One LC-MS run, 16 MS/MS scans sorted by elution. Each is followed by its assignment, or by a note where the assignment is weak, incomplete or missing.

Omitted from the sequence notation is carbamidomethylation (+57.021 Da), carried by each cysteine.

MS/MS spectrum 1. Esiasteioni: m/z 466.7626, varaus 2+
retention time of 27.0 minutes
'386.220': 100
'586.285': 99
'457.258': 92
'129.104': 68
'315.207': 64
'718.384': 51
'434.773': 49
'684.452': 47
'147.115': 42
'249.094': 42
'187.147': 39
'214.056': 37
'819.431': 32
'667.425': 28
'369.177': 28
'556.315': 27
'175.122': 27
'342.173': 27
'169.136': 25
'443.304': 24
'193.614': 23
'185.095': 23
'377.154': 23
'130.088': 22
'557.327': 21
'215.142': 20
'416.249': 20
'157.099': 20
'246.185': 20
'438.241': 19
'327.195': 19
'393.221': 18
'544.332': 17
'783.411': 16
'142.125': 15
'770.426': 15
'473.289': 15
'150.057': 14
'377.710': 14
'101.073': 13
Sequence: LTGDASIQK
Estimated probability: 90%
Other contenders: none
Fragment annotation: 130.088 y_1-17, 147.115 y_1, 187.147 a_2, 215.142 b_2, 369.177 b_4-18, 718.384 y_7, 819.431 y_8

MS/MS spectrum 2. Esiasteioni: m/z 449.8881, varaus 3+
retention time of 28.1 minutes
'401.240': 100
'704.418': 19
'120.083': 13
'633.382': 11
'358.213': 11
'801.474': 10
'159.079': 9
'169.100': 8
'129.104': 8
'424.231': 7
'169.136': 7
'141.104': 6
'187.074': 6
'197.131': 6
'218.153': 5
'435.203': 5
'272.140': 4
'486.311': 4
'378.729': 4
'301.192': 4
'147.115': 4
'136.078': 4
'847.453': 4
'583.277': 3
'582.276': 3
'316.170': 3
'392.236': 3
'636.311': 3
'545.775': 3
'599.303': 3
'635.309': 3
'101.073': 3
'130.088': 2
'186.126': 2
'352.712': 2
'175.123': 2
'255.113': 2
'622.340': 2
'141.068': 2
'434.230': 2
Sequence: DAADGAPQFGDRK
Estimated probability: 90%
Other contenders: none
Fragment annotation: 101.073 imm. Q, 120.083 imm. F, 129.104 y_1-18, 130.088 y_1-17, 147.115 y_1, 159.079 a_2, 187.074 b_2, 424.231 y_7^2+, 545.775 y_10^2+, 622.340 y_5, 847.453 y_7
Probably co-isolated: DRYFQSNTDAK (3+), giving 218.153 y_2, 272.140 b_2, 434.230 y_4, 435.203 b_3, 582.276 b_4, 635.309 y_6

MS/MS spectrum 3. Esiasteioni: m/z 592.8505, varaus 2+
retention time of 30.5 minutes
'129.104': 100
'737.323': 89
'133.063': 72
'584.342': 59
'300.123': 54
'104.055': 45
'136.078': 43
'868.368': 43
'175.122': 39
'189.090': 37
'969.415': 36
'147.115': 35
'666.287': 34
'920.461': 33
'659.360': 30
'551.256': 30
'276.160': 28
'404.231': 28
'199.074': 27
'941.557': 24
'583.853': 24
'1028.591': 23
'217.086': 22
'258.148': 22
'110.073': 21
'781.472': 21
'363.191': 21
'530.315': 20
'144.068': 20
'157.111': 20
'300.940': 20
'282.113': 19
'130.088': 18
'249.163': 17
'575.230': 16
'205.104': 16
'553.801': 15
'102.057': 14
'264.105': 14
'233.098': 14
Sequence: RSPVIVETGAR
Estimated probability: 90%
Other contenders: none
Fragment annotation: 102.057 imm. E, 157.111 y_1-18, 175.122 y_1, 404.231 y_4, 584.342 precursor-17^2+, 781.472 b_7, 941.557 y_9, 1028.591 y_10
Probably co-isolated: DTTMADGMSEK (2+), giving 147.115 y_1, 217.086 b_2, 276.160 y_2, 363.191 y_3, 551.256 y_5, 666.287 y_6, 737.323 y_7, 868.368 y_8, 969.415 y_9

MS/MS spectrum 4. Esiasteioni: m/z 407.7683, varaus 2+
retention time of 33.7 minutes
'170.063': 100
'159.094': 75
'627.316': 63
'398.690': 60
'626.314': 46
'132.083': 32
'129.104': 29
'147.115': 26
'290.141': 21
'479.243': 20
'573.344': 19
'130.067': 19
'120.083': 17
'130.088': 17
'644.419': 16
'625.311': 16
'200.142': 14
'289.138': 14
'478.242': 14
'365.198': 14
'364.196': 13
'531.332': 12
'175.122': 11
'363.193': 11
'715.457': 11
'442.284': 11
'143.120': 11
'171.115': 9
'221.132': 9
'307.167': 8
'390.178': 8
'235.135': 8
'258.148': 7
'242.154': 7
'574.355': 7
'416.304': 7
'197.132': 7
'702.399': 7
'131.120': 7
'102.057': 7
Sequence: VALDRLK
Estimated probability: 90%
Other contenders: none
Fragment annotation: 129.104 y_1-18, 130.088 y_1-17, 143.120 a_2, 147.115 y_1, 171.115 b_2, 416.304 y_3, 531.332 y_4, 644.419 y_5, 715.457 y_6

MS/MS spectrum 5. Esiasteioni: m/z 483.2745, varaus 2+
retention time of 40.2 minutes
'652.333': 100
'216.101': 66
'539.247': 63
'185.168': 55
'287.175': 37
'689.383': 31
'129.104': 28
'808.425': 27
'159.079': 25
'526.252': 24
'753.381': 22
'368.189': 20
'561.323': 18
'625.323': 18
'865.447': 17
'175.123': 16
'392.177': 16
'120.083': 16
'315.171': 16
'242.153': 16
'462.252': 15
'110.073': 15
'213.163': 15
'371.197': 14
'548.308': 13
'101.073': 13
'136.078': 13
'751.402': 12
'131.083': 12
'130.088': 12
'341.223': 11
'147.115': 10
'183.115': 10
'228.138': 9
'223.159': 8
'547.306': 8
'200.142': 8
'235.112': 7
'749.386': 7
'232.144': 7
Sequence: LVQVGFM(ox)R
Estimated probability: 90%
Other contenders: none
Fragment annotation: 101.073 imm. Q, 120.083 imm. F, 175.123 y_1, 185.168 a_2, 213.163 b_2, 341.223 b_3, 462.252 y_4-64, 526.252 y_4, 561.323 y_5-64, 625.323 y_5, 689.383 y_6-64, 753.381 y_6

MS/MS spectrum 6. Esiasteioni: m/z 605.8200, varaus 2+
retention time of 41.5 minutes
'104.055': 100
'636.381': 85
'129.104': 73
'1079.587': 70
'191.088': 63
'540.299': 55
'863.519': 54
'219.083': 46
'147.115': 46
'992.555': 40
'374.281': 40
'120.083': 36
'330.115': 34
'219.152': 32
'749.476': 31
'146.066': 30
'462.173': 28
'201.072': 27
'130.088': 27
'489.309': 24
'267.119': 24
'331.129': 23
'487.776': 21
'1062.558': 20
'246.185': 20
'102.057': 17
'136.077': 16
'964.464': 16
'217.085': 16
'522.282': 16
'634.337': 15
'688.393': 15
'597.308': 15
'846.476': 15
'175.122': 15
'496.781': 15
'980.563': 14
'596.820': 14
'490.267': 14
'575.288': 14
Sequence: MSENIFDKVK
Estimated probability: 99%
Other contenders: none
Fragment annotation: 102.057 imm. E, 104.055 imm. M, 120.083 imm. F, 129.104 y_1-18, 130.088 y_1-17, 147.115 y_1, 191.088 a_2, 201.072 b_2-18, 217.085 internal SE, 219.083 b_2, 246.185 y_2, 330.115 b_3-18, 331.129 internal SEN, 374.281 y_3, 462.173 b_4, 487.776 y_8-18^2+, 489.309 y_4, 496.781 y_8^2+, 540.299 y_9^2+, 597.308 precursor-17^2+, 636.381 y_5, 846.476 y_7-17, 863.519 y_7, 992.555 y_8, 1062.558 y_9-17, 1079.587 y_9

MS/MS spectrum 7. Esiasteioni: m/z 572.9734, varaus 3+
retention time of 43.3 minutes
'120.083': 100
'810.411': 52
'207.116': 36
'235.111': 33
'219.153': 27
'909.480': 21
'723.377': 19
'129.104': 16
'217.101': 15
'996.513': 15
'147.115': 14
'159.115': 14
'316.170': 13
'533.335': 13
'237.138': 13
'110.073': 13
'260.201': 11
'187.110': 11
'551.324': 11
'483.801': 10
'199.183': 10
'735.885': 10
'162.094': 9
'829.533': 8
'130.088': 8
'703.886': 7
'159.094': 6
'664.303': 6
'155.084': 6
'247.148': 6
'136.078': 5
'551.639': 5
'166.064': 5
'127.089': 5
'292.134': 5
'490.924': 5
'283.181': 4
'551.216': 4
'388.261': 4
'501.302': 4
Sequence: FVGPKPIHLDM(ox)FGDK
Estimated probability: 60%
Other contenders: none
Fragment annotation: 110.073 imm. H, 120.083 imm. F, 130.088 y_1-17, 147.115 y_1, 219.153 a_2, 247.148 b_2, 735.885 y_13^2+

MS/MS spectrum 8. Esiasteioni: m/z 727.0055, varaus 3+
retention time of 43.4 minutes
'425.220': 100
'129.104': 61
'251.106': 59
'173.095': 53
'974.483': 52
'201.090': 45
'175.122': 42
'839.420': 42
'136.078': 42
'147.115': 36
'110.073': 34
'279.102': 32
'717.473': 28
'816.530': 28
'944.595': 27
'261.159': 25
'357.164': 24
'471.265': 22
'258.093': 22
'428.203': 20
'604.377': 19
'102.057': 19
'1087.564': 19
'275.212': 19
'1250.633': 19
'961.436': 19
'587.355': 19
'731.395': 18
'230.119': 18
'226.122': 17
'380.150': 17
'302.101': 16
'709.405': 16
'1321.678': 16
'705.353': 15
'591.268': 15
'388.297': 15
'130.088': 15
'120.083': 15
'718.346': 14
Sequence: AEDGEPCVAYIGADGAGHYVK
Estimated probability: 90%
Other contenders: none
Fragment annotation: 102.057 imm. E, 110.073 imm. H, 129.104 y_1-18, 130.088 y_1-17, 136.078 imm. Y, 147.115 y_1, 173.095 a_2, 201.090 b_2, 302.101 internal EDG, 357.164 internal PCV, 428.203 internal PCVA, 591.268 internal PCVAY, 731.395 y_7, 839.420 y_16^2+, 974.483 y_10, 1087.564 y_11, 1250.633 y_12, 1321.678 y_13
Probably co-isolated: DYTQQVITDIKK (2+), giving 275.212 y_2, 279.102 b_2, 380.150 b_3, 388.297 y_3, 604.377 y_5, 816.530 y_7, 944.595 y_8

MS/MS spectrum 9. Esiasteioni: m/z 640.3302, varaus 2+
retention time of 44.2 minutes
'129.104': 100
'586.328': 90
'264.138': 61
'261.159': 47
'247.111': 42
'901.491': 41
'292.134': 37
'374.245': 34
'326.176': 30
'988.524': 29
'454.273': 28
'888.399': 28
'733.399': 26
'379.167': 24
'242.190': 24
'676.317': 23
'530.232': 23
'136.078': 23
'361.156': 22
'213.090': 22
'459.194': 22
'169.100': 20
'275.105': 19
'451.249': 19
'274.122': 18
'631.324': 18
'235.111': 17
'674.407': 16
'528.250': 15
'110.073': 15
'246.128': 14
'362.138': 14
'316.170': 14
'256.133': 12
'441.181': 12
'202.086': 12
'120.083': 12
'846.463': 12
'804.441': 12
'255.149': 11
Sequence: QYSPAFPDIKN
Estimated probability: 99%
Other contenders: none
Fragment annotation: 120.083 imm. F, 136.078 imm. Y, 169.100 internal PA, 213.090 internal PD, 242.190 internal IK, 256.133 internal SPA, 261.159 y_2, 264.138 a_2, 274.122 b_2-18, 275.105 b_2-17, 292.134 b_2, 316.170 internal PAF, 326.176 internal PDI, 361.156 b_3-18, 362.138 b_3-17, 374.245 y_3, 379.167 b_3, 451.249 y_8^2+, 454.273 internal PDIK, 459.194 b_4-17, 528.250 internal PAFPD, 530.232 b_5-17, 586.328 y_5, 631.324 precursor-18^2+, 676.317 b_6-18, 733.399 y_6, 804.441 y_7, 888.399 b_8-18, 901.491 y_8, 988.524 y_9

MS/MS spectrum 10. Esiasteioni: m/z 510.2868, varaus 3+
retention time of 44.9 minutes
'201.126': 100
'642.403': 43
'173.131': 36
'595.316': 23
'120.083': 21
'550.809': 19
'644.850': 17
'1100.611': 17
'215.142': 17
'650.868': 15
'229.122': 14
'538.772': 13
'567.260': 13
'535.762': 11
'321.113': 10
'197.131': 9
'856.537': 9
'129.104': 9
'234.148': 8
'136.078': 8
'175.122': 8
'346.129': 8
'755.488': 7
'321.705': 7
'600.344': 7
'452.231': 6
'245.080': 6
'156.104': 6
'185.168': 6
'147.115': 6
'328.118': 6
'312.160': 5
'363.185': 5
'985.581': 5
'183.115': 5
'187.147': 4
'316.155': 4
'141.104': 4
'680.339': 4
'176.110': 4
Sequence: DITVDETLPIKER
Estimated probability: 99%
Other contenders: none
Fragment annotation: 175.122 y_1, 187.147 internal IT-28, 197.131 internal IT-18, 201.126 a_2, 215.142 internal IT, 229.122 b_2, 245.080 internal DE, 312.160 b_3-18, 316.155 internal TVD, 321.705 y_5^2+, 328.118 internal DET-18, 346.129 internal DET, 550.809 y_9^2+, 600.344 y_10^2+, 642.403 y_5, 650.868 y_11^2+, 755.488 y_6, 856.537 y_7, 985.581 y_8, 1100.611 y_9

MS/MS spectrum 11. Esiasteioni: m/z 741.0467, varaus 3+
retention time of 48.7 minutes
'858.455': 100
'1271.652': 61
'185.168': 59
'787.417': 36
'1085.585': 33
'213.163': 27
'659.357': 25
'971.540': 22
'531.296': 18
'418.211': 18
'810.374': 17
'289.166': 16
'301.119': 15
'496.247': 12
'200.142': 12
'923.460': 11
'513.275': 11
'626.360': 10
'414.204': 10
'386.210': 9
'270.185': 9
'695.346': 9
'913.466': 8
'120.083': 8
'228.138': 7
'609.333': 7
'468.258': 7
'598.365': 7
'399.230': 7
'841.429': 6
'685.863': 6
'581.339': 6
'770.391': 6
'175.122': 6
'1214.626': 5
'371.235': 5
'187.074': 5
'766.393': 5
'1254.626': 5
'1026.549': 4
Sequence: NLSNHTVFLSNALDYQQEK
Estimated probability: 90%
Other contenders: none
Fragment annotation: 120.083 imm. F, 200.142 a_2, 228.138 b_2, 386.210 y_3-18, 695.346 y_5, 766.393 b_7, 810.374 y_6, 913.466 b_8, 923.460 y_7, 1026.549 b_9

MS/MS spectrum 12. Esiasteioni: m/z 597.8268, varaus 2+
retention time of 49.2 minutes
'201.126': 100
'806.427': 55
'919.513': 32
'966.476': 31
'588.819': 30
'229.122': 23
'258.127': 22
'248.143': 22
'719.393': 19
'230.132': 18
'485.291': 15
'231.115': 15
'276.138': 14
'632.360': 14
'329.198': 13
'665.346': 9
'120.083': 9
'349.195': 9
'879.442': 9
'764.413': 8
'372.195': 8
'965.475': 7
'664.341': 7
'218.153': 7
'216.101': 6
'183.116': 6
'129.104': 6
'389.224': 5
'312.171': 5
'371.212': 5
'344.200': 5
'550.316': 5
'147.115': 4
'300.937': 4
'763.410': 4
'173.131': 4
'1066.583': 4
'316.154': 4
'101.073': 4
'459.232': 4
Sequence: QFISSFGVGPR
Estimated probability: 99%
Other contenders: none
Fragment annotation: 101.073 a_1, 120.083 imm. F, 173.131 internal IS-28, 183.116 internal IS-18, 201.126 internal IS, 248.143 a_2, 258.127 b_2-18, 276.138 b_2, 312.171 y_3-17, 329.198 y_3, 371.212 b_3-18, 372.195 b_3-17, 389.224 b_3, 459.232 b_4-17, 485.291 y_5, 588.819 precursor-18^2+, 632.360 y_6, 719.393 y_7, 806.427 y_8, 919.513 y_9, 1066.583 y_10
Probably co-isolated: DLSDVDSIMAK (2+), giving 147.115 y_1, 218.153 y_2, 229.122 b_2, 316.154 b_3, 349.195 y_3, 664.341 y_6, 763.410 y_7, 965.475 y_9

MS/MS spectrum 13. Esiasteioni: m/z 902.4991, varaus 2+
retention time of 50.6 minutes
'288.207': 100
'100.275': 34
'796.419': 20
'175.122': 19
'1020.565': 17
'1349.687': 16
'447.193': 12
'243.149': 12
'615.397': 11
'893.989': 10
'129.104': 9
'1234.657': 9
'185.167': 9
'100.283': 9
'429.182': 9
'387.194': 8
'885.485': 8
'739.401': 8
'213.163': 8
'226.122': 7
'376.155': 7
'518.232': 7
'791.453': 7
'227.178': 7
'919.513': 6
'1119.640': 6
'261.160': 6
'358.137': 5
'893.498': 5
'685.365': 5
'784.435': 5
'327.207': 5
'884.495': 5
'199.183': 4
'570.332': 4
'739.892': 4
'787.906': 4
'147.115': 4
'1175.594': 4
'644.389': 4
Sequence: LVNKDDVTQFNELLR
Estimated probability: 99%
Other contenders: none
Fragment annotation: 175.122 y_1, 185.167 a_2, 199.183 internal LL-28, 213.163 b_2, 227.178 internal LL, 243.149 internal NK, 288.207 y_2, 327.207 b_3, 570.332 b_5, 685.365 b_6, 739.401 y_12^2+, 784.435 b_7, 787.906 y_13-17^2+, 791.453 y_6, 796.419 y_13^2+, 885.485 b_8, 893.498 precursor-18^2+, 893.989 precursor-17^2+, 919.513 y_7, 1020.565 y_8, 1119.640 y_9, 1234.657 y_10, 1349.687 y_11

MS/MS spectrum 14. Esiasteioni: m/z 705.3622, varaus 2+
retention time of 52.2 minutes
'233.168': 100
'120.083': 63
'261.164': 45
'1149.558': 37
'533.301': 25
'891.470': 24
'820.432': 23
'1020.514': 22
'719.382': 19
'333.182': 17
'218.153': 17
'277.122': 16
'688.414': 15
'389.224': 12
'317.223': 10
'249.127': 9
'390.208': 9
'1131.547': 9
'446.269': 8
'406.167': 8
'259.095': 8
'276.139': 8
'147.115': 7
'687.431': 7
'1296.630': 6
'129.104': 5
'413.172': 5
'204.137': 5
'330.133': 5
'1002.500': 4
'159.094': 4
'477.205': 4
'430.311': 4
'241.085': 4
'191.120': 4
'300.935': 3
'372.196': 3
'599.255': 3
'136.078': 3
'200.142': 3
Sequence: LFEEATWSIDAK
Estimated probability: 99%
Other contenders: none
Fragment annotation: 120.083 imm. F, 129.104 y_1-18, 147.115 y_1, 159.094 imm. W, 200.142 y_2-18, 218.153 y_2, 233.168 a_2, 241.085 internal EE-18, 249.127 internal FE-28, 259.095 internal EE, 261.164 b_2, 277.122 internal FE, 330.133 internal EEA, 333.182 y_3, 372.196 b_3-18, 390.208 b_3, 406.167 internal FEE, 446.269 y_4, 477.205 internal FEEA, 533.301 y_5, 719.382 y_6, 820.432 y_7, 891.470 y_8, 1002.500 y_9-18, 1020.514 y_9, 1131.547 y_10-18, 1149.558 y_10, 1296.630 y_11

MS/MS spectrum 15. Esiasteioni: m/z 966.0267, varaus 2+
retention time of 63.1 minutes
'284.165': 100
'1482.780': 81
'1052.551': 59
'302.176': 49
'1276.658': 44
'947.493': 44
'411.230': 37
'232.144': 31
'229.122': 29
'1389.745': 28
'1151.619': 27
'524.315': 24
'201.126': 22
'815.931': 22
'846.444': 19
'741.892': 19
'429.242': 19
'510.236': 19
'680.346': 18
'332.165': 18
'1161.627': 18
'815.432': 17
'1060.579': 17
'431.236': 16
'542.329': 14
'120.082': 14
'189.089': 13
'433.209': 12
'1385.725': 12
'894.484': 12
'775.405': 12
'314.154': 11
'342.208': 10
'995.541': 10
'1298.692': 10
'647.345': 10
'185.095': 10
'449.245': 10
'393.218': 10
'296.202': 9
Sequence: EVISLIDTITAQTIEER
Estimated probability: 90%
Other contenders: none
Fragment annotation: 201.126 a_2, 229.122 b_2, 342.208 b_3, 411.230 b_4-18, 429.242 b_4, 433.209 y_3, 524.315 b_5-18, 542.329 b_5, 647.345 y_5, 775.405 y_6, 846.444 y_7, 947.493 y_8, 1060.579 y_9, 1161.627 y_10, 1276.658 y_11, 1389.745 y_12
Probably co-isolated: STIFPSFVGTTIAVYDGR (2+), giving 189.089 b_2, 232.144 y_2, 302.176 b_3, 449.245 b_4, 510.236 y_4, 680.346 y_6, 894.484 y_8, 1052.551 y_10, 1151.619 y_11, 1298.692 y_12, 1385.725 y_13, 1482.780 y_14

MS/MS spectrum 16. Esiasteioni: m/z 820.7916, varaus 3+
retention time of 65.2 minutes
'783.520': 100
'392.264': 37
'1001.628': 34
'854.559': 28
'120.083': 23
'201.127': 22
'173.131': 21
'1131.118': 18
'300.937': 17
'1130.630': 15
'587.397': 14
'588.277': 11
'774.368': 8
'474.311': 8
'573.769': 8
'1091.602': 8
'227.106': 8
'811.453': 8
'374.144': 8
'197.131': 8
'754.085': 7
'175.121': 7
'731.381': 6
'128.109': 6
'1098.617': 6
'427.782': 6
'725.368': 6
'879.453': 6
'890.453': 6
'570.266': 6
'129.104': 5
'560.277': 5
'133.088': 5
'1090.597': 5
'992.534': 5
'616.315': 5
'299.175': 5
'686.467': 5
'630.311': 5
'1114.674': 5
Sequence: VTPEM(ox)TIWKDEIFAPVLSIVR
Estimated probability: 90%
Other contenders: none
Fragment annotation: 120.083 imm. F, 173.131 a_2, 175.121 y_1, 197.131 internal PV, 201.127 b_2, 227.106 internal PE, 374.144 internal PEM(ox), 392.264 y_7^2+, 427.782 y_8^2+, 474.311 y_4, 587.397 y_5, 588.277 internal PEM(ox)TI, 686.467 y_6, 754.085 y_19^3+, 783.520 y_7, 854.559 y_8, 1001.628 y_9, 1098.617 y_19-64^2+, 1130.630 y_19^2+

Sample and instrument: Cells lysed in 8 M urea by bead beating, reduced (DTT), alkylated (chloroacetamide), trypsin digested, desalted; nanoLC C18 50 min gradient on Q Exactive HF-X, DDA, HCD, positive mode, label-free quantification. The protease used was trypsin. The instrument in this experiment was Q Exactive HF-X; ions were fragmented by HCD.